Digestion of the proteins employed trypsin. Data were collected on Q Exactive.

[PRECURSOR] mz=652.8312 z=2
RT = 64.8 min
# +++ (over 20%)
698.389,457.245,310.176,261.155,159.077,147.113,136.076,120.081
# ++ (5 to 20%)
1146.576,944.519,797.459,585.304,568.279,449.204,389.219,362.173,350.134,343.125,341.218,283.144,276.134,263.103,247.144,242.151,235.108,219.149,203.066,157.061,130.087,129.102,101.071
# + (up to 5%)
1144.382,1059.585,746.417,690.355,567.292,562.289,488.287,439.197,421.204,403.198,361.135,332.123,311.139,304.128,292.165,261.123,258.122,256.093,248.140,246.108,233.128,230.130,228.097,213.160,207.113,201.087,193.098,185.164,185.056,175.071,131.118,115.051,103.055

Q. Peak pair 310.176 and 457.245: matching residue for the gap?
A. The gap comes to 147.069. The residue that fits is phenylalanine (F), residue mass 147.068.

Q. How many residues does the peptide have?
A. It has 11 residues.

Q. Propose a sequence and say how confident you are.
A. SASDFVLQFYK, secure, 99%

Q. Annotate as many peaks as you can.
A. 120.081 -> Imm-F, 159.077 -> b2, 698.389 -> y5, 457.245 -> y3, 136.076 -> Imm-Y, 310.176 -> y2, 147.113 -> y1, 242.151 -> int LQ, 350.134 -> int SDF, 129.102 -> y1-H2O, 797.459 -> y6, 568.279 -> y4-NH3, 130.087 -> y1-NH3, 585.304 -> y4, 389.219 -> int LQF, 219.149 -> int FV-CO, 247.144 -> int FV, 341.218 -> int VLQ, 203.066 -> int SD, 449.204 -> int SDFV, 944.519 -> y7, 235.108 -> int DF-CO, 263.103 -> int DF, 362.173 -> int DFV, 283.144 -> int FY-CO, 343.125 -> b4-H2O, 276.134 -> int QF, 101.071 -> Imm-Q, 1146.576 -> y9, 567.292 -> y4-H2O, 332.123 -> int SDF-H2O, 185.164 -> int VL-CO, 488.287 -> int FVLQ, 213.160 -> int VL, 175.071 -> int SD-CO, 246.108 -> b3, 439.197 -> int QFY, 361.135 -> b4, 228.097 -> b3-H2O, 248.140 -> int QF-CO, 292.165 -> y2-H2O, 311.139 -> int FY, 185.056 -> int SD-H2O

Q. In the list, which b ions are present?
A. b2, b3 and b4.

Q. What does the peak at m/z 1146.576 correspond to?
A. Ion: y9. m/z: 1146.576. Corresponds to the last 9 residues (SDFVLQFYK), charge 1+.

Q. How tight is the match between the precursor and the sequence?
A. +2.3 ppm, based on a calculated m/z of 652.8297.